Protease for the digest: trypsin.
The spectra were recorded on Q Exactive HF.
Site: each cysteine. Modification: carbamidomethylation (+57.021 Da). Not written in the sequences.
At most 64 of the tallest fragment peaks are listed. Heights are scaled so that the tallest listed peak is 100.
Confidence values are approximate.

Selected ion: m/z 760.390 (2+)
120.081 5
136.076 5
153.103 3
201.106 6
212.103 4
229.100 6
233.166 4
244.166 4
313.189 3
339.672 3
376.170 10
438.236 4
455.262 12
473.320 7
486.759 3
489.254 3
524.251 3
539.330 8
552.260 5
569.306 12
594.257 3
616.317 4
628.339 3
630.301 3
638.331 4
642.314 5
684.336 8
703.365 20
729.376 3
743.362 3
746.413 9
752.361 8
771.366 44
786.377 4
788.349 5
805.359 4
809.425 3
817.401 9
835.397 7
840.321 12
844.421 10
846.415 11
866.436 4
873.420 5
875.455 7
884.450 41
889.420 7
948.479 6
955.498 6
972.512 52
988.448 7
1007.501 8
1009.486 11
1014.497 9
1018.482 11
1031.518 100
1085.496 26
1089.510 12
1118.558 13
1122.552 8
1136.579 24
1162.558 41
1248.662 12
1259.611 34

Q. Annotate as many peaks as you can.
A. 120.081 (Imm-F); 201.106 (internal PM-CO); 212.103 (internal NP); 229.100 (internal PM); 233.166 (a2); 244.166 (y2); 376.170 (internal PMF); 438.236 (y4-NH3); 455.262 (y4); 489.254 (b4); 569.306 (y5); 684.336 (y6); 771.366 (y7); 866.436 (y8-H2O); 884.450 (y8); 1014.497 (y9-NH3); 1031.518 (y9); 1162.558 (b10); 1259.611 (y11)

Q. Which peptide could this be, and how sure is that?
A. FLPMFLSDNPNPK, 99%
Likely co-fragmented peptide: QALYPSFGYLYPEGTDGLRK, charge 3, m/z 759.05; its peaks: 313.189 (b3); 473.320 (y4); 746.413 (y7); 875.455 (y8); 972.512 (y9); 1248.662 (y11)